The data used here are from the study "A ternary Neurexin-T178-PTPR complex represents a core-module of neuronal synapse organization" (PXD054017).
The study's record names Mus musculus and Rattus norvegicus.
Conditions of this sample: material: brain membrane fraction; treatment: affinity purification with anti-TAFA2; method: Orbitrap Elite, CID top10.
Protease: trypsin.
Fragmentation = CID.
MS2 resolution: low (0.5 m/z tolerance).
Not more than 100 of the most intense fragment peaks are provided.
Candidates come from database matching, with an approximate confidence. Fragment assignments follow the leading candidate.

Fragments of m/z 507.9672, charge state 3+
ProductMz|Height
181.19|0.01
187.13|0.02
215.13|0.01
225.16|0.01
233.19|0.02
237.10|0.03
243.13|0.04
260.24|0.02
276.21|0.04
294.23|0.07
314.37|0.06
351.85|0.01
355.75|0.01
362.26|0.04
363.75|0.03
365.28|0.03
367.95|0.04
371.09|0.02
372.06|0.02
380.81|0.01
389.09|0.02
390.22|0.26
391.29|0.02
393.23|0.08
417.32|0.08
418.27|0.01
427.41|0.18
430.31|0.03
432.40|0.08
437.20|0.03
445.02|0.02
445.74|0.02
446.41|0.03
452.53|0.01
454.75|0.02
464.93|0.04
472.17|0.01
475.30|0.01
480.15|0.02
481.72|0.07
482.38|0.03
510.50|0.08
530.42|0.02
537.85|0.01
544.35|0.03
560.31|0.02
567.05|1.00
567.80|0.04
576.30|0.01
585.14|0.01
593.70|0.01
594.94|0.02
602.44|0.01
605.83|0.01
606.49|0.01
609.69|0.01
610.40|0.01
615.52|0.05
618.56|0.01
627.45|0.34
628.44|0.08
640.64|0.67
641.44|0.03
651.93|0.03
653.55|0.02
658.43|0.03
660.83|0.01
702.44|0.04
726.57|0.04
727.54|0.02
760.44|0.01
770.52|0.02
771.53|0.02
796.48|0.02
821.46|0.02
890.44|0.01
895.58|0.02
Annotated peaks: 314.37 -> y_6++ | 362.26 -> a_3 | 363.75 -> y_7++ | 390.22 -> b_3 | 391.29 -> b_3 iso1 | 417.32 -> y_4 | 418.27 -> y_4 iso1 | 427.41 -> y_12+++ | 432.40 -> y_8++ | 510.50 -> y_10++ | 560.31 -> b_5 | 567.05 -> y_11++ | 627.45 -> y_6 | 628.44 -> y_6 iso1 | 640.64 -> y_12++ | 726.57 -> y_7 | 727.54 -> y_7 iso1
Peptide: (fo)-TLFIGVHVPLGGRK
Confidence: leaning, 80%
Alternative assignments: T(fo)LFIGVHVPLGGRK (doubtful, 10%)